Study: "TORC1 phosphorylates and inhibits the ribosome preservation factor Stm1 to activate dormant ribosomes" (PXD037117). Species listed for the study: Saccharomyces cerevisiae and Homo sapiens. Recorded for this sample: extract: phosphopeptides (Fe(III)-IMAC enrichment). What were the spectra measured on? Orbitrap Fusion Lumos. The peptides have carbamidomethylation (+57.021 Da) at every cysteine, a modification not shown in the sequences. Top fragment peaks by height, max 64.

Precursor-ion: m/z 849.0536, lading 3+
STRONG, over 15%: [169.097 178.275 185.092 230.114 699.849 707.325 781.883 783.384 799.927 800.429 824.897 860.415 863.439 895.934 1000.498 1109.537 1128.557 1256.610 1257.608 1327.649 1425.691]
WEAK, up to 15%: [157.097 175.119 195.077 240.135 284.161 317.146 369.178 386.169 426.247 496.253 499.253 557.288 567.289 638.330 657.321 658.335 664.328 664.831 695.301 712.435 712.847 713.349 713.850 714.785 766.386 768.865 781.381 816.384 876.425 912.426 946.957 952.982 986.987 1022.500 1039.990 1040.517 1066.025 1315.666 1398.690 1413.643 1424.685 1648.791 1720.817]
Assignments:
175.119 → y1
230.114 → b2
317.146 → b3
386.169 → b4-H2O
496.253 → y4
567.289 → y5
638.330 → y6
657.321 → b7-H3PO4
664.328 → y12²⁺
664.831 → y12²⁺ 13C
699.849 → y13²⁺
766.386 → y7
781.381 → y14²⁺
781.883 → y14²⁺ 13C
824.897 → y15²⁺
860.415 → y16²⁺
863.439 → y8
895.934 → y17²⁺
986.987 → y19-H3PO4²⁺
1000.498 → y9
1022.500 → y20-H3PO4²⁺
1066.025 → y21-H3PO4²⁺
1109.537 → y22-H3PO4²⁺
1128.557 → y10
1256.610 → y11
1257.608 → y11 13C
1327.649 → y12
1398.690 → y13
1648.791 → y15
Best candidate: TQSSAS(ph)LAASYAAQQHPQAAASYR
Chance of being right: 95%
PTMs: phosphorylation on S6
Monoisotopic mass: 2544.1394 Da
Bonds covered: 17 of 23
Residues the ladder does not order: T1-Q2, S4-L7, A21-Y23